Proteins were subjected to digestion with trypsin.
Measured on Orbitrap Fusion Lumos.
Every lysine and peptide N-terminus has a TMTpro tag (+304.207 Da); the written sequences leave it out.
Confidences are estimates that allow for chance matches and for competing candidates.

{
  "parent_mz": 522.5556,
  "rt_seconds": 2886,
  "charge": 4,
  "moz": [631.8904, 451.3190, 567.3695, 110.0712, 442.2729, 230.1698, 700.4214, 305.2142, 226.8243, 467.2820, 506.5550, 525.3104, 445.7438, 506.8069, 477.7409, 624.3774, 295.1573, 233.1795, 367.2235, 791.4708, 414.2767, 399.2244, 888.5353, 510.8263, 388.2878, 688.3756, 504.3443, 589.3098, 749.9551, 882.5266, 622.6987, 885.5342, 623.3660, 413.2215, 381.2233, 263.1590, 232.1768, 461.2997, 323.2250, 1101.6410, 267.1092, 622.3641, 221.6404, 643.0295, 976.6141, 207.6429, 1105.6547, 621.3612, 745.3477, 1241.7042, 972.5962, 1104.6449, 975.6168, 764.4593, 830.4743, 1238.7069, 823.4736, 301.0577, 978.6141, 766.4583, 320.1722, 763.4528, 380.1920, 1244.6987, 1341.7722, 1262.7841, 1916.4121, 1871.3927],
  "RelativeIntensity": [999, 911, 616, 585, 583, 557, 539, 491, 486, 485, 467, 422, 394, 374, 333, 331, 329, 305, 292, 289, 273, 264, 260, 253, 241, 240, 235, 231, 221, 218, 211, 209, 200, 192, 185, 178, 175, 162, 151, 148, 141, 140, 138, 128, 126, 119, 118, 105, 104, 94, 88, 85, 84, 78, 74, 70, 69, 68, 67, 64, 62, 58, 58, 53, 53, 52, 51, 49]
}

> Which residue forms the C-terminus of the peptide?
Lysine, K.

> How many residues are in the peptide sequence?
12 residues.

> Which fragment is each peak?
| m/z | ion |
|---|---|
| 110.0712 | H immonium |
| 221.6404 | b1++ |
| 267.1092 | internal-HE |
| 295.1573 | b2++ |
| 305.2142 | tag ion |
| 380.1920 | internal-HEL |
| 413.2215 | b4++ |
| 414.2767 | a1 |
| 442.2729 | b1 |
| 451.3190 | y1 |
| 467.2820 | y9+++ |
| 477.7409 | b5++ |
| 506.5550 | parent-CH4SO++++ |
| 506.8069 | parent-CH4SO++++ iso1 |
| 510.8263 | y6++ |
| 525.3104 | b2-CH4SO |
| 567.3695 | y7++ |
| 589.3098 | b2 |
| 624.3774 | b3-CH4SO |
| 631.8904 | y8++ |
| 688.3756 | b3 |
| 700.4214 | y9++ |
| 749.9551 | y10++ |
| 791.4708 | y11-CH4SO++ |
| 823.4736 | y11++ |
| 1262.7841 | y8 |

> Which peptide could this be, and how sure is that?
HM[Oxidation]VHELVSNLRK
P(correct): 0.99
Other candidates: n/a

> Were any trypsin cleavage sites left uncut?
Yes, 1; the enzyme did not cut after R11.

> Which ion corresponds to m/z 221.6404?
m/z 221.6404 is identified as b1++, representing the first residue (H), charge 2+.

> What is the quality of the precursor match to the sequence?
The mass error is -1.6 ppm, as the calculated m/z is 522.5564.